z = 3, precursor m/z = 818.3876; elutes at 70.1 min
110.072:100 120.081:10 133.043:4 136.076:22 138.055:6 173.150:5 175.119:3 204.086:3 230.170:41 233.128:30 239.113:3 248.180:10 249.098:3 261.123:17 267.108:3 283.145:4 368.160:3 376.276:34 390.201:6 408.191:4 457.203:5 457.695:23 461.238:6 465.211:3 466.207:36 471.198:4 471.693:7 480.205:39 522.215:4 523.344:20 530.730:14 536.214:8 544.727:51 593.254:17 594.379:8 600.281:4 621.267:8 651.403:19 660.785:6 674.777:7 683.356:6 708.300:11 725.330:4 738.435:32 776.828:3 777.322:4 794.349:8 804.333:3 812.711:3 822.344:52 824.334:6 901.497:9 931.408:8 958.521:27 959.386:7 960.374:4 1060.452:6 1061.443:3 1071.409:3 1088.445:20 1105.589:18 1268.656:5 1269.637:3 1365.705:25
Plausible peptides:
1. (+229.16)-C(+57.02)AC(+57.02)SNHEPYFGYSGAFK(+229.16), secure, 99%
Modified residues: a TMT 6/10/11-plex tag on the N-terminus, carbamidomethylation on C1, carbamidomethylation on C3 and a TMT 6/10/11-plex tag on K17
Mass error: +2.6 ppm
Backbone bonds with an ion: 16 of 16
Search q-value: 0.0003
Residues whose order the peaks leave open: none
Fragment assignments:
110.07,imm H
120.08,imm F
133.04,imm C(cam)
136.08,imm Y
230.17,whole tag
233.13,int(PY-CO)
239.11,int(HE-CO)
249.10,int(HE-H2O)
261.12,int(PY)
267.11,int(HE)
368.16,int(YFG)
376.28,y1+
390.20,b1+
408.19,int(PYF)
461.24,b2+
465.21,int(PYFG)
471.20,b6-H2O++
471.69,b6-NH3++
480.21,b6++
523.34,y2+
536.21,b7-NH3++
544.73,b7++
593.25,b8++
594.38,y3+
621.27,b3+
651.40,y4+
683.36,y10++
708.30,b4+
738.44,y5+
776.83,b11++
794.35,a5+
804.33,b5-H2O+
812.71,parent-NH3+++
822.34,b5+
901.50,y6+
958.52,y7+
1060.45,a7+
1088.45,b7+
1105.59,y8+
1268.66,y9+
1365.71,y10+

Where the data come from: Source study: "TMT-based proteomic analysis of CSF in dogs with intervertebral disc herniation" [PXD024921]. Taxonomy: Canis lupus familiaris. The study profiles cerebrospinal fluid proteins in dogs with intervertebral disc herniation and in healthy control dogs, to find disease-related proteins and pathways. Nine affected and six healthy dogs were labelled with TMT 10-plex across two multiplexed experiments, each including a pooled internal standard. Metabolomics was done separately. The proteins had been digested by trypsin. Recorded on Q Exactive Plus.